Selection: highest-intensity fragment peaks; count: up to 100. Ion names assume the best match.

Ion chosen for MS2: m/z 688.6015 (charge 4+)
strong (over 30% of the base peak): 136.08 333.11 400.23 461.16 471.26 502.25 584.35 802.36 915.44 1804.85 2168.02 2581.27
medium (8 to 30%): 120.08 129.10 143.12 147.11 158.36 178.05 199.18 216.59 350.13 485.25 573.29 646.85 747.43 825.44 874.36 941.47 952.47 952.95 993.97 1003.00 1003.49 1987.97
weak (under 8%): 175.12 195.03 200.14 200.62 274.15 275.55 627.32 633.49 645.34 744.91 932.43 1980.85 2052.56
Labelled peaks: {"120.08": "immonium F", "136.08": "immonium Y", "143.12": "a2+", "175.12": "y1+", "200.62": "y3++", "400.23": "y3+", "471.26": "y4+", "584.35": "y5+", "952.47": "b16++", "993.97": "b17-H2O++", "1003.00": "b17++", "1804.85": "b15+", "1987.97": "b17-NH3+", "2168.02": "b18+", "2581.27": "y21+"}
Top hit: AVLDTC(+57.02)RQLEREGFEVTYLAPQR
Reliability: 0.90
Calculated mass: 2750.3810 Da
Share of listed intensity explained: 44%
Bonds covered: 8 of 22
Protein: Cysteine desulfurase IscS (iscS, P0A6B9)
Protein positions: 106-128
Species: Escherichia coli
Measured neutral mass: 2750.377 Da
Order not fixed by the main ion series: A1-V2, L3-E15, P21-Q22

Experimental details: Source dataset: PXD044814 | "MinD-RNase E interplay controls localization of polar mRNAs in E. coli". The sample was taken from Escherichia coli. Sample details: strain: chi1488 (minicell-producing); material: minicells (cell poles); extract: anti-GFP pull-down of MS2-GFP-bound RNA, on-bead tryptic digest. Proteins were cut into peptides with trypsin. These spectra were measured on Q Exactive Plus. The software merged each recognised isotope cluster into one peak at charge 1.